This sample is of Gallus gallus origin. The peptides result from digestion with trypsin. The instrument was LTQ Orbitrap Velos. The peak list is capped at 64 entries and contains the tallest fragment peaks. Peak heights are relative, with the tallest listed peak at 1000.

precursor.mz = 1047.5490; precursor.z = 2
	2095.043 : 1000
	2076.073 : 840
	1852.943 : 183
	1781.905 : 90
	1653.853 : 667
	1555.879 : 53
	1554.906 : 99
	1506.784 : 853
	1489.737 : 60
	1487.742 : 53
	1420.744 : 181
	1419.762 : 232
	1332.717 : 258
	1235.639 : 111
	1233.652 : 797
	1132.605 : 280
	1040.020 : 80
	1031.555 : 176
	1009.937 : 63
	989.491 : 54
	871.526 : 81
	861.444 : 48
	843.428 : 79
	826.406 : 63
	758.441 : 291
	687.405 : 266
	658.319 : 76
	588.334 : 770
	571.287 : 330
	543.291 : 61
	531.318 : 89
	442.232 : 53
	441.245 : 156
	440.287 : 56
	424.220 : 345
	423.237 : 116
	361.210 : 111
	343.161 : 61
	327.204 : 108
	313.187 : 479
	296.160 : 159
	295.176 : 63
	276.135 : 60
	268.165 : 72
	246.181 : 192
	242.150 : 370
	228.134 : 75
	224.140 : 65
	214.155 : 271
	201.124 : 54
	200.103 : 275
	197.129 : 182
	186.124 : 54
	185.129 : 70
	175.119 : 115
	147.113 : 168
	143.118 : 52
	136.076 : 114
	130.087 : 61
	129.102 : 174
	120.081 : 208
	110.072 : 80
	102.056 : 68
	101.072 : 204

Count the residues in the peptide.
It has 20 residues.

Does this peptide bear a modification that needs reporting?
Yes, list carbamidomethylation on C11.

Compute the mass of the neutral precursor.
Multiplying (m/z − 1.00728) by 2 gives a neutral mass of 2093.083 Da.

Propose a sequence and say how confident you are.
QLAQFSSVTTC(+57.02)LAVGGLDVK, probability 99%

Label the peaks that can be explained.
101.072: a1
120.081: F immonium
129.102: y1-H2O
130.087: y1-NH3
147.113: y1
185.129: int LA
200.103: int AQ
201.124: int VT
214.155: a2
224.140: b2-H2O
228.134: int AVG
242.150: b2
246.181: y2
276.135: int QF
295.176: b3-H2O
296.160: b3-NH3
313.187: b3
327.204: int VGGL
343.161: int GGLD
361.210: y3
423.237: b4-H2O
424.220: b4-NH3
441.245: b4
531.318: y5
571.287: b5-NH3
588.334: y6
658.319: b6-NH3
687.405: y7
758.441: y8
843.428: b8-H2O
861.444: b8
871.526: y9
1031.555: y10
1132.605: y11
1233.652: y12
1332.717: y13
1419.762: y14
1489.737: b14-NH3
1653.853: y16
1781.905: y17
1852.943: y18

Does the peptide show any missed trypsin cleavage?
Missed cleavages: none.